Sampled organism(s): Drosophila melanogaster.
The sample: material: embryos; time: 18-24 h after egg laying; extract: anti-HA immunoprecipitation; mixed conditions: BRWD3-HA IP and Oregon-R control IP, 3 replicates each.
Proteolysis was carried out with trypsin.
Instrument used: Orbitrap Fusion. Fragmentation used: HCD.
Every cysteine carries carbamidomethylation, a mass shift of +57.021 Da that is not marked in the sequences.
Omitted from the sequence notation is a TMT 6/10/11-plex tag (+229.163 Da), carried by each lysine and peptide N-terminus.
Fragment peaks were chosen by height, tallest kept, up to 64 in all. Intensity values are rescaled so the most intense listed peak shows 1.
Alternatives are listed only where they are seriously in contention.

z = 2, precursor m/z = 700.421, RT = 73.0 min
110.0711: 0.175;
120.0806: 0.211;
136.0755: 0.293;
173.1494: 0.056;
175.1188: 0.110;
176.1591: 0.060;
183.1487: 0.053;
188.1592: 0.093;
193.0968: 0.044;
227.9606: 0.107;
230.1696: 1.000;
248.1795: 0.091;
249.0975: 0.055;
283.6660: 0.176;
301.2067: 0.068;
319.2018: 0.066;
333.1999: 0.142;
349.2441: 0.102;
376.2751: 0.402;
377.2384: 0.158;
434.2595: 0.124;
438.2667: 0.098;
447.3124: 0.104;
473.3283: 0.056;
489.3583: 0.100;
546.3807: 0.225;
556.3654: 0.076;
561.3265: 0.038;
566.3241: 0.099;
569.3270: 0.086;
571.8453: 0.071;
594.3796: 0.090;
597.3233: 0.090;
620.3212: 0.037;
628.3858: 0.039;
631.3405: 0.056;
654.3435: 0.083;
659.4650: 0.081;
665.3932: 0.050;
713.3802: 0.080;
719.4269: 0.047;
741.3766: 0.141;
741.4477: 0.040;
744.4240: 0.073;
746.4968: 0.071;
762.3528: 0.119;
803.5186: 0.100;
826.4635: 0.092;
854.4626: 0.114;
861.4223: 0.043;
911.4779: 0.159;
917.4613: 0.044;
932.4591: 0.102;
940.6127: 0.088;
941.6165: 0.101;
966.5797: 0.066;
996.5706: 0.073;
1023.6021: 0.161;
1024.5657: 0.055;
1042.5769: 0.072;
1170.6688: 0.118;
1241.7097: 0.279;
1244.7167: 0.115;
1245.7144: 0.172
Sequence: FGYGSLGLK
ID confidence: near certain, 99%
Formula: C61[13C]8H108N12[15N]2O16 | Share of listed intensity explained: 54% | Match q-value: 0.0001 | From protein: peptidylprolyl isomerase (zda, Q7K3D4) | Protein's organism: Drosophila melanogaster
Identified fragments:
y_1 +K 376.2751
y_2 +L 489.3583
y_3 +G 546.3807
y_4 +L 659.4650
y_5 +S 746.4968
y_6 +G 803.5186
y_7 +Y 966.5797
y_8 +G 1023.6021
b_1 +F 377.2384
b_2 +G 434.2595
b_3 +Y 597.3233
b_4 +G 654.3435
b_5 +S 741.3766
b_6 +L 854.4626
b_7 +G 911.4779
b_8 +L 1024.5657
a_1 349.2441
a_3 569.3270
a_5 713.3802
a_6 826.4635
a_8 996.5706
F immonium 120.0806
Y immonium 136.0755
tag ion 230.1696